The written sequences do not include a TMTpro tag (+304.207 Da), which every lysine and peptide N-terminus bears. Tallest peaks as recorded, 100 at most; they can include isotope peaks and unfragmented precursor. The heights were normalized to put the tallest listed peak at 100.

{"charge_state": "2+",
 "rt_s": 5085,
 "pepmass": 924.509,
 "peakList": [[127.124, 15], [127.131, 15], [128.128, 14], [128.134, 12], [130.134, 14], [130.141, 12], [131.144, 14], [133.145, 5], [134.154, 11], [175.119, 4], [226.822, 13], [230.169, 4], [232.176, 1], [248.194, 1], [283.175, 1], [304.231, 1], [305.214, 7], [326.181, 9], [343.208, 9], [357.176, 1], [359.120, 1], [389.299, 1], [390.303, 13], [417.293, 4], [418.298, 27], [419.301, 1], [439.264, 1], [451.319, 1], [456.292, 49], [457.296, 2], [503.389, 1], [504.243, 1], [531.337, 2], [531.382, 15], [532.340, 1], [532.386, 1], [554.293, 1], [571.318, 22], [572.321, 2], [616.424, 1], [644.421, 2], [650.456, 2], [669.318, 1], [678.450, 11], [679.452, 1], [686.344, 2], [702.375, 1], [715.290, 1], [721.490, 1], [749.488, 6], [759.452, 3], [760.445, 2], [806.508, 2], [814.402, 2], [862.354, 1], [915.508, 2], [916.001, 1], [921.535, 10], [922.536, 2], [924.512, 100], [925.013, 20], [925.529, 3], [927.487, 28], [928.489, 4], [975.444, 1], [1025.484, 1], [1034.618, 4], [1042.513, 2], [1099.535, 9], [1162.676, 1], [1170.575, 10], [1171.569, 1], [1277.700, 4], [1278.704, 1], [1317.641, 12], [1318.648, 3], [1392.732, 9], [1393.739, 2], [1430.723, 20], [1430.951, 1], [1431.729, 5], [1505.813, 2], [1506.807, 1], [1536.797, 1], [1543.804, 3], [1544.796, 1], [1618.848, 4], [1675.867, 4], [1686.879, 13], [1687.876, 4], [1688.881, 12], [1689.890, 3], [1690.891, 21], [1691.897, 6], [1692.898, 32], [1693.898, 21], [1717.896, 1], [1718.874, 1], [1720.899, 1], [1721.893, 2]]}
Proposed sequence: ILFAGDLQDDLPAR
Chance of being right: 99%
Molecular formula: C77[13C]7H135N19[15N]2O25
Calculated monoisotopic mass: 1847.0114 Da
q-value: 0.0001
Precursor neutral mass: 1847.003 Da
Stretches of unproven order: P12-A13
What each peak is:
- 175.119: y1
- 343.208: y3
- 456.292: y4
- 571.318: y5
- 686.344: y6
- 814.402: y7
- 927.487: y8
- 1042.513: y9
- 1099.535: y10
- 1170.575: y11
- 1317.641: y12
- 1430.723: y13
- 418.298: b1
- 531.382: b2
- 678.450: b3
- 749.488: b4
- 806.508: b5
- 921.535: b6
- 1034.618: b7
- 1162.676: b8
- 1277.700: b9
- 1392.732: b10
- 1505.813: b11
- 326.181: y3-NH3
- 439.264: y4-NH3
- 554.293: y5-NH3
- 669.318: y6-NH3
- 1025.484: y9-NH3
- 390.303: a1
- 503.389: a2
- 650.456: a3
- 721.490: a4
- 915.508: p-H2O++
- 924.512: p++
- 357.176: internal DLQ
- 359.120: internal QDD
- 305.214: tag ion
- 127.124: reporter
- 127.131: reporter
- 128.128: reporter
- 128.134: reporter
- 130.134: reporter
- 130.141: reporter
- 131.144: reporter
- 133.145: reporter
- 134.154: reporter
- 419.301: b1 M+1
- 457.296: y4 M+1
- 532.386: b2 M+1
- 572.321: y5 M+1
- 679.452: b3 M+1
- 922.536: b6 M+1
- 925.013: p++ M+1
- 928.489: y8 M+1
- 1171.569: y11 M+1
- 1278.704: b9 M+1
- 1318.648: y12 M+1
- 1393.739: b10 M+1
- 1431.729: y13 M+1
- 1506.807: b11 M+1

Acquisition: Digestion of the proteins employed trypsin. The spectra were recorded on Orbitrap Fusion Lumos.